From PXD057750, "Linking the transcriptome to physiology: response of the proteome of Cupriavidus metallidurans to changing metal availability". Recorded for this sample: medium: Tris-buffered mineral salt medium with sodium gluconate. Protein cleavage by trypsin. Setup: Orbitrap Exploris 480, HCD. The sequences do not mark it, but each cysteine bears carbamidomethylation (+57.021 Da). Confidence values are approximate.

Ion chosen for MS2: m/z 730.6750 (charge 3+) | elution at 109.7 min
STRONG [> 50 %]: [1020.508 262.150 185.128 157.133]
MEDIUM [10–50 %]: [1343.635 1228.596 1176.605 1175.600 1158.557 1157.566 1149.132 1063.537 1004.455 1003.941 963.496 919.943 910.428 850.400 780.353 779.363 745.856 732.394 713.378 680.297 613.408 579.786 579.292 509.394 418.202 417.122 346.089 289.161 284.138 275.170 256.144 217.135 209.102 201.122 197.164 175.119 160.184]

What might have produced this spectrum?
LAADDDVFDAHGLAVFDENR
Estimated probability: 99%

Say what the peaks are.
a2+ (157.133) | b2+ (185.128) | y9+ (1020.508) | y10+ (1157.566) | y7+ (850.400) | y5+ (680.297) | y12+ (1343.635) | y11+ (1228.596) | y1+ (175.119) | y8+ (963.496) | y13++ (745.856) | y10++ (579.292) | y2+ (289.161) | y3+ (418.202) | int(DDD) (346.089) | int(ADDD) (417.122) | y6+ (779.363) | y16++ (910.428) | int(AH) (209.102)

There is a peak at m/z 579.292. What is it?
The peak at m/z 579.292 is the ion y10++, which here means the last 10 residues (HGLAVFDENR), charge 2+.

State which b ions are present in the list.
b2.